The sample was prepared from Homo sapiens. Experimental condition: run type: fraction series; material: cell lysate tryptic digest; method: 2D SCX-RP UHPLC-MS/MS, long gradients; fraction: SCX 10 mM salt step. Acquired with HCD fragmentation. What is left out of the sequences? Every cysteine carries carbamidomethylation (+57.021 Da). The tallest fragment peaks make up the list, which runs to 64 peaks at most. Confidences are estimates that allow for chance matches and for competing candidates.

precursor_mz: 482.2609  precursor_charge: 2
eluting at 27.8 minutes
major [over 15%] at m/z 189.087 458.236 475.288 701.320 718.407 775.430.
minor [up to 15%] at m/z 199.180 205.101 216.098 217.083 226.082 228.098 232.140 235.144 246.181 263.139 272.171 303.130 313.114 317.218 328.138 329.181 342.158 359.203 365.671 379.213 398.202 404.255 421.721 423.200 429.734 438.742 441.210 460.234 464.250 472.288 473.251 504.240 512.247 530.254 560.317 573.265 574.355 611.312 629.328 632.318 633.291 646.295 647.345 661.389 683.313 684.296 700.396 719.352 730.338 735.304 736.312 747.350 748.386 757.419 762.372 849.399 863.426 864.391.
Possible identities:
1. STGGSVASAVK (secure, 99%)
Monoisotopic mass: 962.5033 Da
Error: +4.1 ppm
Backbone bonds with an ion: 8 of 10
Protein match: Histone deacetylase 1 (HDAC1, Q13547)
Location: 113-123
Annotation: b2 at 189.087; int. TGG at 216.098; b3-H2O at 228.098; y2 at 246.181; b4 at 303.130; y3 at 317.218; int. VASA at 329.181; y9-H2O++ at 379.213; y10-H2O++ at 429.734; y10++ at 438.742; p-H2O++ at 473.251; y5 at 475.288; y6 at 574.355; y7 at 661.389; y8-H2O at 700.396; y8 at 718.407; y9-H2O at 757.419; y9 at 775.430